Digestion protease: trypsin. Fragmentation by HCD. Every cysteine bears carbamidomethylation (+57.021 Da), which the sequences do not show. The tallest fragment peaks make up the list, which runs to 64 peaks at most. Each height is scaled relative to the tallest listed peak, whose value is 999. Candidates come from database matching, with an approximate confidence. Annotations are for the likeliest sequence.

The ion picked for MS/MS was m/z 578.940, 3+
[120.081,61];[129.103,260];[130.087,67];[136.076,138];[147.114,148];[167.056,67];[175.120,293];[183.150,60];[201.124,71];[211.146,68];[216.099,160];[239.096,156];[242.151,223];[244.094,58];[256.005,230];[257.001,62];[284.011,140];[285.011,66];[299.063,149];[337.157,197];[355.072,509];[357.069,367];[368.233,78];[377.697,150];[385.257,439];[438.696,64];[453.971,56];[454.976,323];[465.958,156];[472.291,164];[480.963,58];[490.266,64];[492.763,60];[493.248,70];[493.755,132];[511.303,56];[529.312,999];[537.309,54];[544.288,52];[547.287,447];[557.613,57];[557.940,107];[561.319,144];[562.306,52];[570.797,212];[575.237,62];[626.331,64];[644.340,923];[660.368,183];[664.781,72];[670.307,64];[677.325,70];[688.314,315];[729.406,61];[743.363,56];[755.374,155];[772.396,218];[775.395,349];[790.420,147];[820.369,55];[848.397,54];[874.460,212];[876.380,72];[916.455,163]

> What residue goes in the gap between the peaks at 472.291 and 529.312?
The interval measures 57.021 and matches glycine (G), residue mass 57.021.

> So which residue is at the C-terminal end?
Arginine, i.e. R.

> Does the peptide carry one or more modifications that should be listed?
No.

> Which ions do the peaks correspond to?
175.120: y1; 385.257: y3; 472.291: y4; 529.312: y5; 644.340: y6; 772.396: y7; 916.455: y9; 211.146: b2; 688.314: b7; 876.380: b9; 368.233: y3-NH3; 511.303: y5-H2O; 626.331: y6-H2O; 755.374: y7-NH3; 377.697: y7-H2O++; 670.307: b7-H2O; 183.150: a2; 575.237: internal PSSSSE

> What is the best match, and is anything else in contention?
* LPSSSSEMGSQDGSPLR: almost certain, 99%